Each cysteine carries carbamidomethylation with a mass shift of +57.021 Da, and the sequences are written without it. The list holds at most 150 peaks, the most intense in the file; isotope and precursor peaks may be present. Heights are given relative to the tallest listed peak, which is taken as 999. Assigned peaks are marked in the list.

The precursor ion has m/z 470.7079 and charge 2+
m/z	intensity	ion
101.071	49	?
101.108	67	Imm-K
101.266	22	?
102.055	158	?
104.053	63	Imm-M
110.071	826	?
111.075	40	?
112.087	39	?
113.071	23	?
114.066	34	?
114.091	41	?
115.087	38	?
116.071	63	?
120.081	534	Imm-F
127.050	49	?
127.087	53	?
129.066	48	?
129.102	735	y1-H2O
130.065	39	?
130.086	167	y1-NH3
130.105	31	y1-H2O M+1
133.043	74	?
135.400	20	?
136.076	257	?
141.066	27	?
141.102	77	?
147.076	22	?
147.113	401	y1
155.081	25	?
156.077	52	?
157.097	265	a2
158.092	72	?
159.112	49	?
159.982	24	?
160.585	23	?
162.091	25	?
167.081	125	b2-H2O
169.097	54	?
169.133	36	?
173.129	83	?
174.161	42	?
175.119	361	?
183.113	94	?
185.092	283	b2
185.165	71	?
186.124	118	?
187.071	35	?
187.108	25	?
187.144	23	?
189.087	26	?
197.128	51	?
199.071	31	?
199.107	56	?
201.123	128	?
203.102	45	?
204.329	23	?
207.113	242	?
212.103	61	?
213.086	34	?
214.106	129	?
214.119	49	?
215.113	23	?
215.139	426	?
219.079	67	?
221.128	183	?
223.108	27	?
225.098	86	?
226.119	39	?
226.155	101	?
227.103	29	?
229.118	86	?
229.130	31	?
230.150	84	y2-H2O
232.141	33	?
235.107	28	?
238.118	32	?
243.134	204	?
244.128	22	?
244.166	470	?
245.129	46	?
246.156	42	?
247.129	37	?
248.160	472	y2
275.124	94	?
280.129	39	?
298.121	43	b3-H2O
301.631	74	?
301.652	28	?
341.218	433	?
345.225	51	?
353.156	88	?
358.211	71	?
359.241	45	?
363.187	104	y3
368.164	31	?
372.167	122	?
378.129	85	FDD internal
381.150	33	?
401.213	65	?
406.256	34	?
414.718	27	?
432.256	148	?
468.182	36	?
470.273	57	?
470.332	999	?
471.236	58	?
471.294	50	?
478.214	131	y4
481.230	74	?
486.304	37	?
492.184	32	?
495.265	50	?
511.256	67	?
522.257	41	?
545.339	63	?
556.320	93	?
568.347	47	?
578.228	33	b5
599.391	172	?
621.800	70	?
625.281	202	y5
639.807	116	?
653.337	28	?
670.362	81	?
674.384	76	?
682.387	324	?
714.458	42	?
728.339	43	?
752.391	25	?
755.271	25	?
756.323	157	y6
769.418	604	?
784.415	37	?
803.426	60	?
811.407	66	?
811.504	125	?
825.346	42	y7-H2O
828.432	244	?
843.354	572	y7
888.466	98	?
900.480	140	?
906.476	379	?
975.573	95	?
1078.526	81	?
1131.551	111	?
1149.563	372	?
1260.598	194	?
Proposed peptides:
1. PSMFDDTK | 0.99
Mods: none
Molecular formula: C40H61N9O15S
Calculated mass: 939.4008 Da
Explained intensity: 26%
Measured neutral mass: 939.401 Da
Order not shown by the fragments: none

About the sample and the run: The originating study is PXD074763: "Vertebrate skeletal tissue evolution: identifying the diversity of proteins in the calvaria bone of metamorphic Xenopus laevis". The sample was taken from Xenopus laevis. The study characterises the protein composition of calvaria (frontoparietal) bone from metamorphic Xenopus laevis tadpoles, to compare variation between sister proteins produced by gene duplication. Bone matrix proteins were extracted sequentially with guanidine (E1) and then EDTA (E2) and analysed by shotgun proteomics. Experimental condition: material: calvaria bone (frontoparietal); time: stage NF60 (metamorphic tadpole). The proteins had been digested by trypsin. Note that the instrument was Q Exactive HF-X. Where isotope peaks gave a fragment's charge, it was converted to its singly charged m/z.